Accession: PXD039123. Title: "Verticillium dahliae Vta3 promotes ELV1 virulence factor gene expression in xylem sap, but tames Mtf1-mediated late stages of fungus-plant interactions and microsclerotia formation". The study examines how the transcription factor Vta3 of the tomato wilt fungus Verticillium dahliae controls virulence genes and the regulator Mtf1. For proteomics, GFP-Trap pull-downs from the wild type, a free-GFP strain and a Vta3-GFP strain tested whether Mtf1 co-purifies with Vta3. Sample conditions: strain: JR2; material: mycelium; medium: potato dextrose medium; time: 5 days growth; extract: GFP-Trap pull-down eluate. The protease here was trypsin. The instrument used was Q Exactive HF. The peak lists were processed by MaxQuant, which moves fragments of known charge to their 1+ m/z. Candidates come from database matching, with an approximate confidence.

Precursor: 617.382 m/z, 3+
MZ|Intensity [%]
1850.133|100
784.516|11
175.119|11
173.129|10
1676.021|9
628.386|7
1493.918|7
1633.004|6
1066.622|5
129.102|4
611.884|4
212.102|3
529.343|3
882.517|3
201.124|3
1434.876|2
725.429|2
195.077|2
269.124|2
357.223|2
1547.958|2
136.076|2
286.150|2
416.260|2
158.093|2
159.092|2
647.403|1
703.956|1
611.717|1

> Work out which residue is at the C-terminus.
It is arginine (R).

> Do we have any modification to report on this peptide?
No, there is none to report.

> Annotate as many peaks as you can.
y_1 +R	175.119
y_3 +IQ	416.260
y_4 +L	529.343
y_6 +RV	784.516
y_10 2+	611.884
y_11 2+ +A	647.403
y_13 +SL	1493.918
b_2 +SI	201.124
b_3 +R	357.223
b_7	725.429
b_10 +LLD	1066.622
b_13 +RVL	1434.876
b_14 +I	1547.958
b_15 +Q	1676.021
y_1-NH3	158.093
y_2-NH3	286.150
y_7-NH3	882.517
y_14-NH3	1633.004
a_2	173.129
precursor	1850.133

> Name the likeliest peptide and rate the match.
SIRSLAPLLDRVLIQR
Confidence in the match: 0.99
Alternatives: n/a

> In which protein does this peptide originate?
10 kDa heat shock protein (BJF96_g10250, A0A2J8FH38), residues 7 to 22.